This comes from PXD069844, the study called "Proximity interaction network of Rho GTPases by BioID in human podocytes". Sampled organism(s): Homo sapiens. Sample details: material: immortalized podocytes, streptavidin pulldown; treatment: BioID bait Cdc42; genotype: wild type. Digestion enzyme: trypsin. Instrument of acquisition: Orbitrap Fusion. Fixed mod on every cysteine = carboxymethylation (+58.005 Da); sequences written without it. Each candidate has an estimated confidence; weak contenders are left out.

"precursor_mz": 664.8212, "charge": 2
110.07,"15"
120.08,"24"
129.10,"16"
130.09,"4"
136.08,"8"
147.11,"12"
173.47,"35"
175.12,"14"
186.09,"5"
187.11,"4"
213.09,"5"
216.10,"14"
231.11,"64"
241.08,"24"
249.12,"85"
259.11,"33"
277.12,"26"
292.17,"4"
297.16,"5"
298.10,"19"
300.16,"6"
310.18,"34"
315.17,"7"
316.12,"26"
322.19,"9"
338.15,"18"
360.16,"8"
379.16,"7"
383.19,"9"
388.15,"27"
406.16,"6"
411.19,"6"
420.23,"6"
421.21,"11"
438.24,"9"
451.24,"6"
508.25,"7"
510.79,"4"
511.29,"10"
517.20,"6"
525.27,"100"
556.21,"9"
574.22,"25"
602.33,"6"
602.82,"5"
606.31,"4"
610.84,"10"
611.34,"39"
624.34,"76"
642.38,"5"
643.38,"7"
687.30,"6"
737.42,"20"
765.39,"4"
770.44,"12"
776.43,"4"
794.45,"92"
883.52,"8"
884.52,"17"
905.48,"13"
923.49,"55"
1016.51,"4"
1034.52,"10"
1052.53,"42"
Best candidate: EFEEGLVSQYK
Posterior probability: 99%
PTMs: none | Elemental formula: C60H89N13O21 | Precursor mass error: -1.3 ppm | Intensity explained: 70% | Cleavages seen: 9 of 10 | Stretches of unproven order: E1-F2
Ion assignments: {"147.11": "y1", "310.18": "y2", "438.24": "y3", "525.27": "y4", "624.34": "y5", "737.42": "y6", "794.45": "y7", "923.49": "y8", "1052.53": "y9", "277.12": "b2", "406.16": "b3", "129.10": "y1-H2O", "130.09": "y1-NH3", "292.17": "y2-H2O", "420.23": "y3-H2O", "421.21": "y3-NH3", "508.25": "y4-NH3", "776.43": "y7-H2O", "905.48": "y8-H2O", "1034.52": "y9-H2O", "259.11": "b2-H2O", "388.15": "b3-H2O", "517.20": "b4-H2O", "574.22": "b5-H2O", "687.30": "b6-H2O", "249.12": "a2", "187.11": "internal VS", "216.10": "internal SQ", "297.16": "internal VSQ-H2O", "298.10": "internal EEG-H2O", "300.16": "internal EGL", "315.17": "internal VSQ", "316.12": "internal EEG", "379.16": "internal SQY", "120.08": "immonium F", "136.08": "immonium Y"}